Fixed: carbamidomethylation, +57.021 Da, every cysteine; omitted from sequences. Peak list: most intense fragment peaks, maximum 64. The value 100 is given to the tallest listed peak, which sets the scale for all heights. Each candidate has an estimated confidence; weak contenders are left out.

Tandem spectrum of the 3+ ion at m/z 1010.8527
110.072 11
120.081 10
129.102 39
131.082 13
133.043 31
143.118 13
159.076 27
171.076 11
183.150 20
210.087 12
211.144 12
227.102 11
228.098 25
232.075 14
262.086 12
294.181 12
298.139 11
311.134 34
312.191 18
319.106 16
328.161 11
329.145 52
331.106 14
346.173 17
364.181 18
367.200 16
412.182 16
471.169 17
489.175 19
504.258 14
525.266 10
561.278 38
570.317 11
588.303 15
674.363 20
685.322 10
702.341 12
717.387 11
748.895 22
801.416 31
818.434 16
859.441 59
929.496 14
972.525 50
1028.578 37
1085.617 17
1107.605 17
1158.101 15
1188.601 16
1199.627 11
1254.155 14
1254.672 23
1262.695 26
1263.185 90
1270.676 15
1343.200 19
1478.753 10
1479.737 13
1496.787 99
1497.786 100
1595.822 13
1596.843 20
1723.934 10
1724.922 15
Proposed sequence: ASSTCPLTFENVKVPEANILGQIGHGYK
Assignment confidence: good, 90%
Alternative assignments: none close
Formula: C134H212N36O42S | Theoretical neutral mass: 3029.5281 Da | Intensity explained: 61% | Bond coverage: 12 of 27 | Protein: Short/branched chain specific acyl-CoA dehydrogenase, mitochondrial (ACADSB, P45954) | Organism: Homo sapiens | Precursor neutral mass: 3029.536 Da
Ion assignments: y3 367.20, y4 504.26, y5 561.28, y6 674.36, y8 859.44, y9 972.53, y10 1085.62, y12 1270.68, y14 1496.79, y14(2+) 748.90, y16 1723.93, y23(2+) 1262.70, b2 159.08, y1-H2O 129.10, y14-H2O 1478.75, y23-NH3(2+) 1254.16, b3-H2O 228.10, b4-H2O 329.15, b5-H2O 489.18, a2 131.08, internal PL-CO 183.15, internal PL 211.14, internal PE 227.10, internal TC 262.09, internal PLT-H2O 294.18, internal PEA 298.14, internal PLT 312.19, internal PEAN 412.18, internal PEANI 525.27, internal PLTFE 588.30, immonium H 110.07, immonium F 120.08, immonium C(cam) 133.04, y14 M+1 1497.79, y16 M+1 1724.92

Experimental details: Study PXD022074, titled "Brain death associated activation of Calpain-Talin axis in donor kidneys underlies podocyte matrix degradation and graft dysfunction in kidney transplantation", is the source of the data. Sample species: Homo sapiens. The study asks whether proteolytic degradation of podocyte cytoskeletal proteins in kidneys donated after brain death relates to post-transplant graft dysfunction. Pooled donor kidney biopsies from suboptimal and good outcome groups were separated by SDS-PAGE, and gel lanes were cut into slices for protein topography and migration analysis (PROTOMAP). Each pool was run in two aliquot lanes. Sample conditions: run type: fraction series; material: kidney cortex biopsy, pooled; fraction: gel slice 15. The proteins underwent trypsin digestion. Instrument: Q Exactive HF.